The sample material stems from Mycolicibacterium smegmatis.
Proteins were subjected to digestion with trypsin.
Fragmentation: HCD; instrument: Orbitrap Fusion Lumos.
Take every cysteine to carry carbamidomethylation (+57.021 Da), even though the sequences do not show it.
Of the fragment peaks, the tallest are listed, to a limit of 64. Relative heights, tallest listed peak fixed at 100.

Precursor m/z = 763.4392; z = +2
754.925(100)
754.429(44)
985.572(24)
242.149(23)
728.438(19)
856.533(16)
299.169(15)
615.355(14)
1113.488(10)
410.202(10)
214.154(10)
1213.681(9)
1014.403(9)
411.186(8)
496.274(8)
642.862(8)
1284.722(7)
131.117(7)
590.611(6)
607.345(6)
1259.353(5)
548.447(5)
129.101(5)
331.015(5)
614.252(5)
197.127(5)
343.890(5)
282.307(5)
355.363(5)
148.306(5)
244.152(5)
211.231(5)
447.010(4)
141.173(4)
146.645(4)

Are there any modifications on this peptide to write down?
No reportable modification.

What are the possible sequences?
  QLADIEKLQVNVR, 99%

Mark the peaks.
214.154 (a2); 242.149 (b2); 410.202 (b4-H2O); 411.186 (b4-NH3); 607.345 (y10²⁺); 615.355 (y5); 642.862 (y11²⁺); 728.438 (y6); 754.429 (prec-H2O²⁺); 754.925 (prec-NH3²⁺); 856.533 (y7); 985.572 (y8); 1213.681 (y10); 1284.722 (y11)

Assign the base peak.
At m/z 754.925 the ion is prec-NH3²⁺, which denotes the whole peptide after loss of ammonia.

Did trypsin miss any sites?
Cleavage was missed after K7, for a total of 1.

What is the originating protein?
35 kDa protein (MSMEG_2695, A0QVU2), residues 65 to 77.